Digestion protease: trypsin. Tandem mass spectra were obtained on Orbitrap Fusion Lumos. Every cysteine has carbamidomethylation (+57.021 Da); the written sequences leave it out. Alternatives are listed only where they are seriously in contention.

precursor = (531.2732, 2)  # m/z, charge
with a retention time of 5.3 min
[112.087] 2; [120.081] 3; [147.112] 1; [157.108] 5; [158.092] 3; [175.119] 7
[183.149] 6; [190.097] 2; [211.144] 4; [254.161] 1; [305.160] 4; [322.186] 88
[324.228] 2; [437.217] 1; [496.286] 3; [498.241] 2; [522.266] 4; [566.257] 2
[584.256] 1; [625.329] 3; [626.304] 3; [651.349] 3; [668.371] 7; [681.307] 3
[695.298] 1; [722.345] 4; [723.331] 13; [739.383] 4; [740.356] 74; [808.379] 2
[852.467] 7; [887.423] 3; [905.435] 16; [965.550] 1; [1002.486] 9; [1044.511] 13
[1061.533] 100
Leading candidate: RPLEEDFR (near certain)
Calculated mass: 1060.5302 Da | Precursor mass error: +1.6 ppm | Intensity explained: 86% | Backbone bonds with an ion: 7 of 7 | Observed mass: 1060.532 Da | Stretches of unproven order: none
Matched peaks:
m/z 1061.533: precursor
m/z 322.186: y2
m/z 740.356: b6
m/z 905.435: y7
m/z 723.331: b6-NH3
m/z 175.119: y1
m/z 183.149: PL-CO internal
m/z 157.108: y1-H2O
m/z 305.160: y2-NH3
m/z 722.345: b6-H2O
m/z 522.266: precursor-H2O^2
m/z 211.144: PL internal
m/z 120.081: immonium F
m/z 887.423: b7
m/z 158.092: y1-NH3
m/z 625.329: b5
m/z 496.286: b4
m/z 808.379: y6
m/z 566.257: y4
m/z 112.087: immonium R-NH3
m/z 695.298: y5
m/z 254.161: b2
m/z 437.217: y3
m/z 584.256: PLEED internal